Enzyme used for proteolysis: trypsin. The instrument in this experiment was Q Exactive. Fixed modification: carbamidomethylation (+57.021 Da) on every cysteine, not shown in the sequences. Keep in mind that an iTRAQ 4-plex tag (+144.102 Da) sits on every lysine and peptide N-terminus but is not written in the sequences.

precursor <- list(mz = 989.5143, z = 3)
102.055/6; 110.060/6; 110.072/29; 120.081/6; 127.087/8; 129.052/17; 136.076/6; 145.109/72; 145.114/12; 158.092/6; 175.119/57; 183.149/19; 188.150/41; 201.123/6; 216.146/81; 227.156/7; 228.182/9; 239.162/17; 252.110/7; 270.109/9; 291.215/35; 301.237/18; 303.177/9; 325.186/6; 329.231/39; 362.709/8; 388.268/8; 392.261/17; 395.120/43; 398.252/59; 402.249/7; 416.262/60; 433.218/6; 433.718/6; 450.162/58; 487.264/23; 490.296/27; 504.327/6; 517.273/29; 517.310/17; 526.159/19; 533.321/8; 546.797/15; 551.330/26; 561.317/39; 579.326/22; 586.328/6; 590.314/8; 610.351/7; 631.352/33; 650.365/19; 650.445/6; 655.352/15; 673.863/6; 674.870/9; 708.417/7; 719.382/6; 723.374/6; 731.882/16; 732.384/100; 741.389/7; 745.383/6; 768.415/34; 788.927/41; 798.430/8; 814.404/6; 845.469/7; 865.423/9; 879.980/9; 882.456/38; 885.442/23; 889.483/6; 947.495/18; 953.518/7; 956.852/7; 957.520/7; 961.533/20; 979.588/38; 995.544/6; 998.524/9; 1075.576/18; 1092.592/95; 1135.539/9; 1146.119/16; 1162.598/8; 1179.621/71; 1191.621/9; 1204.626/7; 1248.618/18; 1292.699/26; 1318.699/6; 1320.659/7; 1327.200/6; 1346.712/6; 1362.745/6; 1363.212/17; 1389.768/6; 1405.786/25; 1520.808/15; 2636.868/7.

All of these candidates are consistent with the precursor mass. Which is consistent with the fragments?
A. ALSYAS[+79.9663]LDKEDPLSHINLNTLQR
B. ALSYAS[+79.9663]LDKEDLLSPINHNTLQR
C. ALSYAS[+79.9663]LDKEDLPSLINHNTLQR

Candidate B, ALSYAS[+79.9663]LDKEDLLSPINHNTLQR. Count of matched b and y ions: 13 for A, 21 for B and 17 for C.

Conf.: good, 95%
Peak labels: 102.055: imm(E), 110.072: imm(H), 136.076: imm(Y), 145.109: intact tag, 158.092: y1-NH3, 175.119: y1, 188.150: a1, 201.123: int. LS, 216.146: b1, 252.110: int. NH, 301.237: a2, 303.177: y2, 325.186: int. PIN, 329.231: b2, 388.268: a3, 398.252: b3-H2O, 402.249: int. KE, 416.262: b3, 433.218: y7-NH3++, 433.718: y7-NH3++ iso1, 517.273: int. DKE, 517.310: y4, 546.797: y9++, 551.330: a4, 561.317: b4-H2O, 579.326: b4, 590.314: y10++, 610.351: b9-H3PO4++, 631.352: y5, 650.365: b5, 674.870: b10-H3PO4++, 719.382: b6-H3PO4, 732.384: b11-H3PO4++, 768.415: y6, 788.927: b12-H3PO4++, 845.469: b13-H3PO4++, 865.423: y7-NH3, 882.456: y7, 885.442: b13-H2O++, 947.495: b8-H3PO4, 956.852: precursor-H3PO4+++, 961.533: y15++, 995.544: y8, 1075.576: y17++, 1092.592: y9, 1162.598: y10-NH3, 1179.621: y10, 1292.699: y11, 1327.200: y22-H3PO4++, 1405.786: y12, 1520.808: y13